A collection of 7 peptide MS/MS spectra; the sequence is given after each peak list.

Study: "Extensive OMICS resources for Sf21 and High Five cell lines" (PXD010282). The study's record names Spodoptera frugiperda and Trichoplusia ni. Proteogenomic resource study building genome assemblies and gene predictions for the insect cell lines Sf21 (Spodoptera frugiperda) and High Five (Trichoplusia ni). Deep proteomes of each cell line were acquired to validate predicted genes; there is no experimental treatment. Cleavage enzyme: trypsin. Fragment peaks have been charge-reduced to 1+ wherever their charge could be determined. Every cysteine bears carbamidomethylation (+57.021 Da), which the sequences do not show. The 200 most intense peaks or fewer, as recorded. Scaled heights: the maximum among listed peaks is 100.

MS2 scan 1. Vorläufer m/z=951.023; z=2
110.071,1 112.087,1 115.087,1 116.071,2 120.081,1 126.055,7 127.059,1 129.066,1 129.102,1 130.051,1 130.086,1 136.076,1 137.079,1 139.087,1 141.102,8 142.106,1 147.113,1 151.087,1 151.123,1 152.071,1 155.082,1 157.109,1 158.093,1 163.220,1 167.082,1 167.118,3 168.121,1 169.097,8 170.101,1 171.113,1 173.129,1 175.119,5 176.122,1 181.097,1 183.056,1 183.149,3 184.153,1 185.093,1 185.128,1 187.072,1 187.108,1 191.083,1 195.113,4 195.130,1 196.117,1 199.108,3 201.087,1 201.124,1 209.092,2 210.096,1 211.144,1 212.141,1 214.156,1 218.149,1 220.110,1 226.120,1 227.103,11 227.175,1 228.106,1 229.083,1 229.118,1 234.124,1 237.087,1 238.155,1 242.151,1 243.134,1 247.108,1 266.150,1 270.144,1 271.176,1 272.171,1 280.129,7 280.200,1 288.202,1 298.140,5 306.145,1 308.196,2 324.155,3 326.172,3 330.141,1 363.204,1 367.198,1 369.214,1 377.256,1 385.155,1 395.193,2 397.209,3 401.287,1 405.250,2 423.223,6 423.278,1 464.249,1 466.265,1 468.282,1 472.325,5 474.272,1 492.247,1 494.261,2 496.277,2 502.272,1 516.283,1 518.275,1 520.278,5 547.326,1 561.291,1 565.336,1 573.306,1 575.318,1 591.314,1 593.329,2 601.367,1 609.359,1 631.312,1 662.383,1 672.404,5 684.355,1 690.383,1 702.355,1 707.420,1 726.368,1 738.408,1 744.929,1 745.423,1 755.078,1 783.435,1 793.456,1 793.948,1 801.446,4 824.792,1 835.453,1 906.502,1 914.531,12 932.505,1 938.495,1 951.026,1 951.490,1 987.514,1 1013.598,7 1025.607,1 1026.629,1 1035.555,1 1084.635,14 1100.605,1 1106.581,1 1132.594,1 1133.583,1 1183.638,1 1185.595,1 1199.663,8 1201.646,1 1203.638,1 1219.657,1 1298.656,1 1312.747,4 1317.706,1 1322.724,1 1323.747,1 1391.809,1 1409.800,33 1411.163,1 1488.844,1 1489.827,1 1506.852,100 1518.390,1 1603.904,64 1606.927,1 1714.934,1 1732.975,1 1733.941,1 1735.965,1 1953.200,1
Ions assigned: 1506.852 is y14, 1603.904 is y15, 1409.800 is y13, 1084.635 is y10, 914.531 is y8, 227.103 is internal PE, 169.097 is b2, 1199.663 is y11, 141.102 is a2, 280.129 is b3-H2O, 1013.598 is y9, 423.223 is internal PPLD, 672.404 is y6, 472.325 is y4, 175.119 is y1, 298.140 is b3, 520.278 is internal PPPLD, 195.113 is internal PP, 801.446 is y7, 1312.747 is y12, 326.172 is internal PLD, 167.118 is internal PP-CO, 397.209 is internal PLDA, 324.155 is internal PEP, 199.108 is internal PE-CO, 183.149 is internal PL-CO, 496.277 is internal PLDAV, 395.193 is b4, 209.092 is internal PE-H2O, 405.250 is internal PPPL, 494.261 is internal PPLDA, 308.196 is internal PPL, 593.329 is internal PPLDAV, 492.247 is b5, 211.144 is internal PL, 1714.934 is y16-H2O, 306.145 is internal PEP-H2O, 601.367 is y5, 228.106 is internal PE 13C, 1489.827 is y14-NH3, 270.144 is a3, 288.202 is y2, 464.249 is a5, 367.198 is a4, 609.359 is internal PLDAVI, 170.101 is b2 13C, 271.176 is y2-NH3, 401.287 is y3, 744.929 is y14-H2O^2, 201.087 is internal EA, 1488.844 is y14-H2O, 151.087 is b2-H2O, 591.314 is internal PPPLDA, 142.106 is a2 13C, 196.117 is internal PP 13C, 168.121 is internal PP-CO 13C, 793.456 is y15-H2O^2, 210.096 is internal PE-H2O 13C, 201.124 is internal LD-CO, 158.093 is y1-NH3, 243.134 is internal IE, 987.514 is b10, 793.948 is y15-NH3^2, 176.122 is y1 13C, 906.502 is y17-H2O^2, 184.153 is internal PL-CO 13C, 951.026 is precursor^2, 783.435 is y7-H2O, 227.175 is internal LL, 112.087 is imm R-NH3, 1100.605 is b11, 185.128 is internal AL, 157.109 is y1-H2O, 171.113 is internal AV, 187.072 is internal DA, 229.118 is internal LD
Shortlist:
* APEPPPLDAVIEAEALLR | high
Elemental formula: C86H141N21O27
Calculated monoisotopic mass: 1900.0306 Da
Cleavages seen: 16 of 17

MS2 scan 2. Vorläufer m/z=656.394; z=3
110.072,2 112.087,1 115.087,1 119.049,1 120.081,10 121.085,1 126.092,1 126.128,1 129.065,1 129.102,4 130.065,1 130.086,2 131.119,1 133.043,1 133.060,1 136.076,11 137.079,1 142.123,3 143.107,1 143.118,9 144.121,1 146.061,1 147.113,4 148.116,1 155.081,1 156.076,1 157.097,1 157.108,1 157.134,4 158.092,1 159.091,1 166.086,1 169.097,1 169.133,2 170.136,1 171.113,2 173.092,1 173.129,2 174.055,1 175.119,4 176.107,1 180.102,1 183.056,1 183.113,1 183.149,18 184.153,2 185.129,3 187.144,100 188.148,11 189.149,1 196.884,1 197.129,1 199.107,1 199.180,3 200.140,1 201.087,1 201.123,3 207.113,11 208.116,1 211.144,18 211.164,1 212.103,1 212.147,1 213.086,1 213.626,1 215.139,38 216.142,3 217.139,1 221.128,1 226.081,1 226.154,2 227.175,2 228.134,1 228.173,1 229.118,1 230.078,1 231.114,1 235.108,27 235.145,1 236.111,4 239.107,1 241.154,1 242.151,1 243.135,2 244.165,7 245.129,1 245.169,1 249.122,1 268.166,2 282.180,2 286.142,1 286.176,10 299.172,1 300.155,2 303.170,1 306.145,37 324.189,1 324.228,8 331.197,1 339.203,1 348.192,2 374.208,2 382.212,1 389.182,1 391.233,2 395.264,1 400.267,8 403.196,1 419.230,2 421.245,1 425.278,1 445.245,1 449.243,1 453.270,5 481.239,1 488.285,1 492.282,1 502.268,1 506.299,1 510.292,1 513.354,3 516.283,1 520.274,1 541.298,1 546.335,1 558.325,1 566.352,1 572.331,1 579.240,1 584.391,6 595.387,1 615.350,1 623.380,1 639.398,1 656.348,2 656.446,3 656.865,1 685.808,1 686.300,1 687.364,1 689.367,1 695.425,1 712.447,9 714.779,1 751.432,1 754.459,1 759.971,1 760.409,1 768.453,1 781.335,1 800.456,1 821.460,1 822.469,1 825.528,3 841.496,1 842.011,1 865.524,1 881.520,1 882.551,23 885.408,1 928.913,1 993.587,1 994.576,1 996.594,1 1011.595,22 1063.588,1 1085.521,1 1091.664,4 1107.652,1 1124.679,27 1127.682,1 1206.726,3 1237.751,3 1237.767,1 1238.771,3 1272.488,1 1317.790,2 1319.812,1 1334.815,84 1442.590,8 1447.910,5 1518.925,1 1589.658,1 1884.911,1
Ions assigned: 187.144 is a2, 1334.815 is y12, 215.139 is b2, 306.145 is internal AYA, 235.108 is internal AY, 1124.679 is y10, 882.551 is y8, 1011.595 is y9, 211.144 is internal LP, 183.149 is internal LP-CO, 188.148 is a2 13C, 207.113 is internal AY-CO, 136.076 is imm Y, 286.176 is b3, 143.118 is internal GL-CO, 712.447 is y6, 400.267 is y3, 324.228 is internal LPI, 244.165 is y2, 584.391 is y5, 1447.910 is y13, 453.270 is internal PIIE, 129.102 is y1-H2O, 236.111 is internal AY 13C, 157.134 is internal LA-CO, 147.113 is y1, 216.142 is b2 13C, 825.528 is y7, 199.180 is internal II-CO, 513.354 is y4, 185.129 is internal LA, 171.113 is internal GL, 1317.790 is y12-NH3, 419.230 is internal LAYA, 282.180 is internal ALP, 243.135 is internal IE, 227.175 is internal II, 130.086 is y1-NH3, 300.155 is internal IEG, 268.166 is b3-H2O, 184.153 is internal LP-CO 13C, 226.154 is y2-H2O, 348.192 is internal LAY, 212.147 is internal LP 13C, 197.129 is b2-H2O, 1237.767 is y11, 510.292 is internal PIIEG, 395.264 is internal ALPI, 993.587 is y9-H2O, 208.116 is internal AY-CO 13C, 695.425 is y6-NH3, 299.172 is internal GLQ, 615.350 is b6-H2O, 865.524 is y8-NH3, 137.079 is imm Y 13C, 994.576 is y9-NH3, 759.971 is y14^2, 421.245 is a4, 623.380 is internal PIIEGL, 1107.652 is y10-NH3, 245.169 is y2 13C, 502.268 is b5-H2O, 1518.925 is y14, 189.149 is a2 13C2, 144.121 is internal GL-CO 13C, 242.151 is internal LQ, 841.496 is y15^2, 506.299 is y9^2, 492.282 is a5, 112.087 is imm R-NH3, 445.245 is internal YALP, 520.274 is b5, 449.243 is b4, 148.116 is y1 13C
Shortlist:
* TLAYALPIIEGLQAIRPK | high
Elemental formula: C92H155N23O24
Calculated monoisotopic mass: 1966.1615 Da
Cleavages seen: 16 of 17

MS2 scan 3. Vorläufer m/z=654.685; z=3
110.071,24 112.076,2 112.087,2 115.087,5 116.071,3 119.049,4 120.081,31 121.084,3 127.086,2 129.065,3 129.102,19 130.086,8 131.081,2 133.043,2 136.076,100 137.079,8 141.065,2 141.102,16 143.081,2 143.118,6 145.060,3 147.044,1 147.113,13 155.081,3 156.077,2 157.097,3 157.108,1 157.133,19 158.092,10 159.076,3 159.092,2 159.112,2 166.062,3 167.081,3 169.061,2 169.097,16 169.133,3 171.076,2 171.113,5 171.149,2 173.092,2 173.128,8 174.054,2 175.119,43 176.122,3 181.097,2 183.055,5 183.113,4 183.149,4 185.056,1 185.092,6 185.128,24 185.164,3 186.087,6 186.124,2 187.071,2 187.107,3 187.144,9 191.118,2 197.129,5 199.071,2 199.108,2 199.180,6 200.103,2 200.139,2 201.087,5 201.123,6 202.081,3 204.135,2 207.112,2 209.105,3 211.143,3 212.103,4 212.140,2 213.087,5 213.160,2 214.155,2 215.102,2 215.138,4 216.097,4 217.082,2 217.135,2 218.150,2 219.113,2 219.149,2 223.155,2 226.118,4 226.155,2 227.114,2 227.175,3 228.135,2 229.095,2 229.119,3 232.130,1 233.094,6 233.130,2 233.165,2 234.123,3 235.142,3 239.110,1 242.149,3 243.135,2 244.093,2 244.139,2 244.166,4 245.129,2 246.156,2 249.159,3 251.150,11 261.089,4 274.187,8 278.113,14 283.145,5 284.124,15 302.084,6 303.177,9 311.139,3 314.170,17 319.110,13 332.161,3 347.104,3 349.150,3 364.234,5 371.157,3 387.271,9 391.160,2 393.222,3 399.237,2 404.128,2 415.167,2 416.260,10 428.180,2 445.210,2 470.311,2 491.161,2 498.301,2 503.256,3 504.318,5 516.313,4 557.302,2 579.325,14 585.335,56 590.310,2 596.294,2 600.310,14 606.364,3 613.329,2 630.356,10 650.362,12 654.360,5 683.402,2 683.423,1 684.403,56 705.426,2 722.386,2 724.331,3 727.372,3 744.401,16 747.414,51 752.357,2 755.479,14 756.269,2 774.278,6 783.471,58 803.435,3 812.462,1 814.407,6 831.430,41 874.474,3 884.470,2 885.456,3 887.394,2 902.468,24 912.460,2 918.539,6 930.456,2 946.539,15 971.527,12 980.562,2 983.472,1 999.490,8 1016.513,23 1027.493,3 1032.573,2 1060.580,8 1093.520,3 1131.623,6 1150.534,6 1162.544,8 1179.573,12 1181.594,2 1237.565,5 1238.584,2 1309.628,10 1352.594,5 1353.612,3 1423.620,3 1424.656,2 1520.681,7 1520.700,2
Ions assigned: 136.076 is imm Y, 783.471 is b7, 684.403 is b6, 585.335 is b5, 175.119 is y1, 831.430 is y7, 902.468 is y8, 1016.513 is y9, 314.170 is internal DVV, 744.401 is y6, 946.539 is b8, 278.113 is internal YN, 755.479 is a7, 1179.573 is y10, 630.356 is y5, 158.092 is y1-NH3, 387.271 is y3, 1060.580 is b9, 274.187 is y2, 1162.544 is y10-NH3, 137.079 is imm Y 13C, 999.490 is y9-NH3, 186.087 is internal NA, 199.180 is internal II-CO, 1131.623 is b10, 201.123 is internal ID-CO, 814.407 is y7-NH3, 918.539 is a8, 516.313 is y4, 215.138 is internal EL-CO, 216.097 is internal NE-CO, 727.372 is y6-NH3, 185.164 is internal LV-CO, 187.107 is internal DV-CO, 349.150 is internal YNA, 159.076 is internal AS, 229.119 is internal ID, 227.175 is internal II, 176.122 is y1 13C, 202.081 is internal SN, 141.065 is internal AS-H2O, 112.087 is imm R-NH3, 243.135 is internal EL, 244.093 is internal NE, 498.301 is y4-H2O, 229.095 is internal NN, 213.160 is internal LV, 227.114 is b2-NH3, 470.311 is b4, 215.102 is internal DV, 557.302 is b10-H2O^2, 131.081 is internal AS-CO, 613.329 is y5-NH3, 157.108 is y1-H2O
Shortlist:
* SRIIDVVYNASNNELVR | high
Elemental formula: C84H140N26O28
Calculated monoisotopic mass: 1961.0330 Da
Cleavages seen: 13 of 16

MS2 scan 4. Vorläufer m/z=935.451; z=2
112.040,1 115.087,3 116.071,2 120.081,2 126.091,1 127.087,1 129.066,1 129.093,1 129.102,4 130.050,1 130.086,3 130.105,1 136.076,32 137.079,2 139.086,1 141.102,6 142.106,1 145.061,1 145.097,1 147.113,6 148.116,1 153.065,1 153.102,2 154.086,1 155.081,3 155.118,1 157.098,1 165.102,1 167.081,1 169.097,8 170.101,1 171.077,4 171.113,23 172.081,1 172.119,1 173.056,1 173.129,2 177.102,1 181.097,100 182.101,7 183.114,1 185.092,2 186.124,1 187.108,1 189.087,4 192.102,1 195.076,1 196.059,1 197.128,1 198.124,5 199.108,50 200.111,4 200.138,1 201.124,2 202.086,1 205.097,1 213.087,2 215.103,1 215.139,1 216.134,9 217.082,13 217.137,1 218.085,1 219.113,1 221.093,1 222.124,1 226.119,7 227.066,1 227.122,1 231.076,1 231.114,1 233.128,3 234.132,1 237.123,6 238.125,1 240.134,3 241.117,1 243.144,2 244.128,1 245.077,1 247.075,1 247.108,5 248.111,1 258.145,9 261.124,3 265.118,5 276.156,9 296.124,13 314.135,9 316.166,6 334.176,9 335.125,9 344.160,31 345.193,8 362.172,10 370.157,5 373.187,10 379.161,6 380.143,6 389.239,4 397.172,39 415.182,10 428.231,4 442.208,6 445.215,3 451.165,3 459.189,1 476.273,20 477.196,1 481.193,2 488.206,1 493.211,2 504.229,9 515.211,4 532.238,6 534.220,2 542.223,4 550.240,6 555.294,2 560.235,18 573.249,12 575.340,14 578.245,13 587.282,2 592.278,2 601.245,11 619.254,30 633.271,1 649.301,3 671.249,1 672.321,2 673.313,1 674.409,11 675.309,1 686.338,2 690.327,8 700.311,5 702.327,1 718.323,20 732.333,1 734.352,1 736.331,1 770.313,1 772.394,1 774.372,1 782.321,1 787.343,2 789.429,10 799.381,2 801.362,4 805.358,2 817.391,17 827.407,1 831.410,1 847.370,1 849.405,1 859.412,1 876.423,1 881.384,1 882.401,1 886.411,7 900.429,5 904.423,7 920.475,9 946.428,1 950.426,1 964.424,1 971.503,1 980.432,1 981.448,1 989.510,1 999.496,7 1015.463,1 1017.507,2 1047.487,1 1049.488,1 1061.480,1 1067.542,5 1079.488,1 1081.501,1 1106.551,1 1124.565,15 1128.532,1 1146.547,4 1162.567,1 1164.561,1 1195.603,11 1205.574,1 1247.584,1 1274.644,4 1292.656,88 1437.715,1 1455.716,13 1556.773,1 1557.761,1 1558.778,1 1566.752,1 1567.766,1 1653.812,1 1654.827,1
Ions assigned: 181.097 is internal PT-H2O, 1292.656 is y12, 199.108 is internal PT, 397.172 is b4-H2O, 136.076 is imm Y, 344.160 is internal PTY-H2O, 619.254 is internal PAGFMD, 171.113 is internal PT-CO, 476.273 is y4, 560.235 is b5-H2O, 1124.565 is y10, 575.340 is y5, 296.124 is b3-H2O, 578.245 is b5, 217.082 is b2, 1455.716 is y13, 674.409 is y6, 1195.603 is y11, 373.187 is internal PAGF, 415.182 is b4, 789.429 is y7, 362.172 is internal PTY, 276.156 is y2, 314.135 is b3, 504.229 is internal PAGFM, 920.475 is y8, 258.145 is y2-H2O, 169.097 is internal PA, 182.101 is internal PT-H2O 13C, 226.119 is internal PAG, 147.113 is y1, 141.102 is internal PA-CO, 237.123 is internal TY-CO, 265.118 is internal TY, 247.108 is internal TY-H2O, 1067.542 is y9, 1274.644 is y12-H2O, 389.239 is y3, 129.102 is y1-H2O, 189.087 is a2, 200.111 is internal PT 13C, 130.086 is y1-NH3, 261.124 is internal YP, 451.165 is internal GFMD, 445.215 is internal MDVV, 233.128 is internal YP-CO, 137.079 is imm Y 13C, 213.087 is internal DP, 201.124 is internal SI, 173.129 is internal SI-CO, 185.092 is internal DP-CO, 120.081 is imm F, 587.282 is internal PTYPAG, 493.211 is internal FMDV, 129.066 is internal AG, 477.196 is internal DPTY, 172.119 is internal PT-CO 13C, 187.108 is internal VS, 247.075 is internal MD, 205.097 is internal GF, 218.085 is b2 13C, 215.103 is internal DV, 1556.773 is y14, 227.122 is internal PAG 13C, 827.407 is y15^2, 238.125 is internal TY-CO 13C, 248.111 is internal TY-H2O 13C, 177.102 is internal GF-CO, 1653.812 is y15, 170.101 is internal PA 13C, 950.426 is b9, 142.106 is internal PA-CO 13C, 148.116 is y1 13C, 234.132 is internal YP-CO 13C, 1106.551 is y10-H2O, 1437.715 is y13-H2O, 183.114 is internal SI-H2O, 1654.827 is y15 13C, 130.105 is y1-H2O 13C
Shortlist:
* TDPTYPAGFMDVVSIEK | high
Elemental formula: C84H128N18O28S
Calculated monoisotopic mass: 1868.8866 Da
Cleavages seen: 15 of 16

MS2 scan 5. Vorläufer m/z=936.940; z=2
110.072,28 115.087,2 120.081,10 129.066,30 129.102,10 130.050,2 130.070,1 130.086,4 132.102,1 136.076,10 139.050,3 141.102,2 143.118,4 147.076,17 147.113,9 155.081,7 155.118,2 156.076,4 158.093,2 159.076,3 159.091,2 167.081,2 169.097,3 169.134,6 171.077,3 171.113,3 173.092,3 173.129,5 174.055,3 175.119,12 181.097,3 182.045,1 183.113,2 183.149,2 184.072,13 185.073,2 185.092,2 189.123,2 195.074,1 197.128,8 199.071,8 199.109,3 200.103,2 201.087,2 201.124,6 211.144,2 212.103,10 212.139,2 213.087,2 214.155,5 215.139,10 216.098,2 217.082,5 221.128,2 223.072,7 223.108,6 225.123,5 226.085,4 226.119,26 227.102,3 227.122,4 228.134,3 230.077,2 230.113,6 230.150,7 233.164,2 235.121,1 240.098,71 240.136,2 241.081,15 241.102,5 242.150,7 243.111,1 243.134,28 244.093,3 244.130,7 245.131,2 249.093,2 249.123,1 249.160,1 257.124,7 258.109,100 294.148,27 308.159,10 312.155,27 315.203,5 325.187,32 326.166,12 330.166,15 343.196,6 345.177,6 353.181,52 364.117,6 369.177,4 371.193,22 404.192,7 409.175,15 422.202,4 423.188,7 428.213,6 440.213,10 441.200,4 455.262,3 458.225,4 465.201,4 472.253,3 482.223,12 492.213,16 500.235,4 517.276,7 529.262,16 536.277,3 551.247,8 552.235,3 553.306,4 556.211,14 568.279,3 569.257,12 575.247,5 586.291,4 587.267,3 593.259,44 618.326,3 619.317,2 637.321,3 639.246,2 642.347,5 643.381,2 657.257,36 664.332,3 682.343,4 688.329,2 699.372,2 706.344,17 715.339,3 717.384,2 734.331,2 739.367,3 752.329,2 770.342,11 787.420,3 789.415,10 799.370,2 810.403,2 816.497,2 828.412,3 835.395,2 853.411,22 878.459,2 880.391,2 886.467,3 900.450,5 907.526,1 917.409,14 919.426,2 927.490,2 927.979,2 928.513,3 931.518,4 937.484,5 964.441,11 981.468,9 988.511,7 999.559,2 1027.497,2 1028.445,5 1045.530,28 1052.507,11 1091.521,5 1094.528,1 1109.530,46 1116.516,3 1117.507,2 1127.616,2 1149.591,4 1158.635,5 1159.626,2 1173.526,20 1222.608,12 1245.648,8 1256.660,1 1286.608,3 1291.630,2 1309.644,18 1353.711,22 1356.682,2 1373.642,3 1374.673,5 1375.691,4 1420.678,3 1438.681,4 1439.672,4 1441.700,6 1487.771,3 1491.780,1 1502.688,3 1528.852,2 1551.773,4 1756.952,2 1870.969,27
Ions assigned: 258.109 is b2, 240.098 is b2-H2O, 353.181 is b3-H2O, 1109.530 is y10-CH4SO, 593.259 is y5-CH4SO, 657.257 is y5, 312.155 is internal IES-H2O, 294.148 is y2, 371.193 is b3, 853.411 is y7-CH4SO, 1173.526 is y10, 1309.644 is y12-CH4SO, 706.344 is y6-CH4SO, 492.213 is y4-CH4SO, 330.166 is internal IES, 241.081 is b2-NH3, 409.175 is y3, 556.211 is y4, 917.409 is y7, 1222.608 is y11-CH4SO, 482.223 is b4-H2O, 569.257 is b5-H2O, 770.342 is y6, 1052.507 is y9-CH4SO, 120.081 is imm F, 129.102 is y1-H2O, 981.468 is y8-CH4SO, 147.113 is y1, 404.192 is internal GAQF, 242.150 is internal LGA, 257.124 is internal GAQ, 230.150 is y2-CH4SO, 364.117 is internal TM[Oxidation]D, 345.177 is y3-CH4SO, 343.196 is a3, 230.113 is a2, 1028.445 is y8-NH3, 241.102 is b2-H2O 13C, 130.086 is y1-NH3, 1438.681 is y13-CH4SO, 1551.773 is y14-CH4SO, 500.235 is b4, 1439.672 is y13-CH4SO 13C, 682.343 is b6-H2O, 458.225 is internal QIES, 1373.642 is y12, 587.267 is b5, 739.367 is b7-H2O, 828.412 is b8, 1116.516 is y9, 1502.688 is y13, 1286.608 is y11, 639.246 is y5-H2O, 752.329 is y6-H2O, 810.403 is b8-H2O
Shortlist:
* EQIESLGAQFITM[Oxidation]DM[Oxidation]K | high
Elemental formula: C79H129N19O29S2
Calculated monoisotopic mass: 1871.8645 Da
Cleavages seen: 14 of 15

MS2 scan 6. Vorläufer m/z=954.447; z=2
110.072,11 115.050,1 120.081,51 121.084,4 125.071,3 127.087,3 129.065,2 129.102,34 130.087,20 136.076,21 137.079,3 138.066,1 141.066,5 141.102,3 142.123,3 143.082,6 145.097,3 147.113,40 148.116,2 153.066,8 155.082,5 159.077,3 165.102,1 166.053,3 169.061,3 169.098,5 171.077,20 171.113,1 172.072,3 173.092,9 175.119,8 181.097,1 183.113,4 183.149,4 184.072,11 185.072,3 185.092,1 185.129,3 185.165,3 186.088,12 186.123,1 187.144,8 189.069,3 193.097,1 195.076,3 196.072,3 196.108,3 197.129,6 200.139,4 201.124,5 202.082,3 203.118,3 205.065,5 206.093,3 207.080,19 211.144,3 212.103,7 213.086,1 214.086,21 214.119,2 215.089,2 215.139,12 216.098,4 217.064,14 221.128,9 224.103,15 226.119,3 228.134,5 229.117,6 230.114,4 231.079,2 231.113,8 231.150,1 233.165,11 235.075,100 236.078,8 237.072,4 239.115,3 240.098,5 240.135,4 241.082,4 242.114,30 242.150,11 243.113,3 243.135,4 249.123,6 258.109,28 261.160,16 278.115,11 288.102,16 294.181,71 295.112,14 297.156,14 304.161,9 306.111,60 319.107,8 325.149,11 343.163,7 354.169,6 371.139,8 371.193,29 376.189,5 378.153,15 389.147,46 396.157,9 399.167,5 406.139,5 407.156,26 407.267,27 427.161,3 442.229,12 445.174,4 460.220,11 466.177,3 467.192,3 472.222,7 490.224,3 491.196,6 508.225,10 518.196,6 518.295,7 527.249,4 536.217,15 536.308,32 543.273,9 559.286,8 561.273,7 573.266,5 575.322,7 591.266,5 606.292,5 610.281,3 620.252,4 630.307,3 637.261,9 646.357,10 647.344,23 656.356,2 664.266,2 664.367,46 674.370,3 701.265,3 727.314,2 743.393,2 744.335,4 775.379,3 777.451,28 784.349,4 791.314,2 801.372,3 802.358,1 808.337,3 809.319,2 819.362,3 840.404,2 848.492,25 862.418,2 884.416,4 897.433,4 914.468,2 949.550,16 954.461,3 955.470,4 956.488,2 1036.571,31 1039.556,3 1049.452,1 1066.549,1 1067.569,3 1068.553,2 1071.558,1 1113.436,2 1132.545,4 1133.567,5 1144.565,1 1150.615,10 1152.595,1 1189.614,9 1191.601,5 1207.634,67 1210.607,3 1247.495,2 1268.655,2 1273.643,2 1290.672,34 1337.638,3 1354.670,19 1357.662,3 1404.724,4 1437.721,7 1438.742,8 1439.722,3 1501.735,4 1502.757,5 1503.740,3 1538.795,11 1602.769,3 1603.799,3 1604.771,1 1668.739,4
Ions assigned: 235.075 is b2, 294.181 is y2, 1207.634 is y11, 306.111 is b3, 120.081 is imm F, 389.147 is b4-H2O, 664.367 is y5, 147.113 is y1, 129.102 is y1-H2O, 1290.672 is y12-CH4SO, 536.308 is y4, 1036.571 is y9, 242.114 is b3-CH4SO, 371.193 is internal IQE, 258.109 is internal QE, 777.451 is y6, 407.267 is y3, 407.156 is b4, 848.492 is y7, 647.344 is y5-NH3, 130.087 is y1-NH3, 171.077 is b2-CH4SO, 207.080 is a2, 1354.670 is y12, 261.160 is internal IF, 288.102 is b3-H2O, 536.217 is b5-H2O, 217.064 is b2-H2O, 295.112 is internal FM[Oxidation], 215.139 is internal EI-CO, 442.229 is internal AIQE, 233.165 is internal IF-CO, 242.150 is internal IQ, 278.115 is a3, 1538.795 is y14-CH4SO, 184.072 is internal NS-H2O, 1150.615 is y10, 646.357 is y5-H2O, 221.128 is internal TF-CO, 1189.614 is y11-H2O, 173.092 is internal AT, 396.157 is internal TFM[Oxidation], 236.078 is b2 13C, 319.107 is internal M[Oxidation]GN, 231.113 is internal TF-H2O, 343.163 is b4-CH4SO, 518.295 is y4-H2O, 249.123 is internal TF, 155.082 is internal AT-H2O, 406.139 is internal M[Oxidation]GNS, 205.065 is internal M[Oxidation]G, 240.098 is internal QE-H2O, 141.066 is internal SA-H2O, 1501.735 is y13, 243.135 is internal EI, 230.114 is internal QE-CO, 121.084 is imm F 13C, 172.072 is internal GN, 466.177 is internal FM[Oxidation]GN, 1337.638 is y12-NH3, 145.097 is internal AT-CO, 701.265 is b6, 185.129 is internal AI, 159.077 is internal SA, 202.082 is internal NS, 1113.436 is b11-H2O, 148.116 is y1 13C
Shortlist:
* M[Oxidation]SATFM[Oxidation]GNSTAIQEIFK | high
Elemental formula: C82H130N20O28S2
Calculated monoisotopic mass: 1906.8805 Da
Cleavages seen: 14 of 16

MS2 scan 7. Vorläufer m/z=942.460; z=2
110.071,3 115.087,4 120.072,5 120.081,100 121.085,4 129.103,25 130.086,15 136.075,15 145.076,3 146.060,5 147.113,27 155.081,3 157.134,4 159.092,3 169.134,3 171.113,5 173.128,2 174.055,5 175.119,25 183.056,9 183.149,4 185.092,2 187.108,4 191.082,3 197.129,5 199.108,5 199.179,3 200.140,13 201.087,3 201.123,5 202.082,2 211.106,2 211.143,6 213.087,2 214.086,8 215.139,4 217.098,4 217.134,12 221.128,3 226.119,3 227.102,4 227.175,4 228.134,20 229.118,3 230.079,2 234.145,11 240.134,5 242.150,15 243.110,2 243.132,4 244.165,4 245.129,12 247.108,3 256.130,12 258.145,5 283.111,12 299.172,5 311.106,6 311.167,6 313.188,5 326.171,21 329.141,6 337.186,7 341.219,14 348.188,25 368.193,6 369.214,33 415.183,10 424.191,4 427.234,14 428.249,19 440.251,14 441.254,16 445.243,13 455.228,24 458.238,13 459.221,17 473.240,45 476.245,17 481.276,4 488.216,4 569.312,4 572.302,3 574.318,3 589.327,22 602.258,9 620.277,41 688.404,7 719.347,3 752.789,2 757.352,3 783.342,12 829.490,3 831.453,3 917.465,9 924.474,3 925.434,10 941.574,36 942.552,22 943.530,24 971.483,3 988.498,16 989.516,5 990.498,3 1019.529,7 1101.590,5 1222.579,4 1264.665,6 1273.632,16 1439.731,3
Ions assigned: 120.081 is imm F, 473.240 is b4, 620.277 is b5, 147.113 is y1, 129.103 is y1-H2O, 348.188 is y3, 455.228 is b4-H2O, 589.327 is y5, 326.171 is b3, 476.245 is y4, 459.221 is y4-NH3, 988.498 is y9, 242.150 is internal IQ, 130.086 is y1-NH3, 136.075 is imm Y, 341.219 is internal VIQ, 458.238 is y4-H2O, 445.243 is a4, 283.111 is internal M[Oxidation]Y-CO, 783.342 is b6, 234.145 is y2, 917.465 is y8, 602.258 is b5-H2O, 688.404 is y6, 1264.665 is y11, 311.106 is internal M[Oxidation]Y, 299.172 is internal LAN, 1101.590 is y10, 197.129 is a2, 215.139 is internal LT, 121.085 is imm F 13C, 424.191 is internal M[Oxidation]YL, 572.302 is y5-NH3, 971.483 is y9-NH3, 243.110 is internal QN, 202.082 is internal NS, 230.079 is internal ND
Shortlist:
* [Gln->pyro-Glu]-QLTFM[Oxidation]YLANDVIQNSK | high
Elemental formula: C84H130N20O27S
Calculated monoisotopic mass: 1882.9135 Da
Cleavages seen: 12 of 15